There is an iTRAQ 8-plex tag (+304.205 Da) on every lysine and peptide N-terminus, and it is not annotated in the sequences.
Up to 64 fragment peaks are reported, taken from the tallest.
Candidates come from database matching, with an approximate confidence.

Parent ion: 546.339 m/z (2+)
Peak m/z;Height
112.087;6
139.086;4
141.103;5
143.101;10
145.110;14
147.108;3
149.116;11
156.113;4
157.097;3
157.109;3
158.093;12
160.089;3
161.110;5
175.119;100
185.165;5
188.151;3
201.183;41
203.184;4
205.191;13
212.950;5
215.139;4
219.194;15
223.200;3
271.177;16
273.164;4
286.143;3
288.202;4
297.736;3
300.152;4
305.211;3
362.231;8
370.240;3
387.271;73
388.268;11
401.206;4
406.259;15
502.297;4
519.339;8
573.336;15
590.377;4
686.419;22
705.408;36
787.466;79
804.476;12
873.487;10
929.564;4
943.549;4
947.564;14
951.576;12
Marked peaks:
m/z 175.119: y1 +R
m/z 288.202: y2 +I
m/z 387.271: y3 +V
m/z 502.297: y4 +D
m/z 573.336: y5 +A
m/z 686.419: y6 +I
m/z 406.259: b1 +T
m/z 519.339: b2 +I
m/z 590.377: b3 +A
m/z 705.408: b4 +D
m/z 804.476: b5 +V
m/z 157.109: y1-H2O
m/z 158.093: y1-NH3
m/z 271.177: y2-NH3
m/z 370.240: y3-NH3
m/z 112.087: R-NH3 immonium
m/z 305.211: whole tag
Putative peptide: TIADVIR
How sure: 99%
Other candidates: n/a
Calculated monoisotopic mass: 1090.6653 Da; Source protein: T-complex protein 1 subunit gamma (A0A3Q1FDG3); Neutral mass: 1090.663 Da

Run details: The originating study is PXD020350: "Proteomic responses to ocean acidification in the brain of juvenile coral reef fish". The sample originates from Acanthochromis polyacanthus. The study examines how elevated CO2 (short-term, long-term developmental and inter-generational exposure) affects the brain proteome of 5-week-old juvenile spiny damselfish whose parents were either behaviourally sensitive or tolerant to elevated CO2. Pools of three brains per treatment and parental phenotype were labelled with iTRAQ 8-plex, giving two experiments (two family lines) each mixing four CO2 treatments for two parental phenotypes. Experimental condition: material: whole brain; time: juvenile, 5 weeks old; extract: protein, tryptic peptides, SCX fractionated; mixed channels: control and elevated CO2 (short-term, long-term, inter-generational) for sensitive and tolerant parental phenotypes. Cleavage enzyme: trypsin. The mass spectrometer was Q Exactive HF.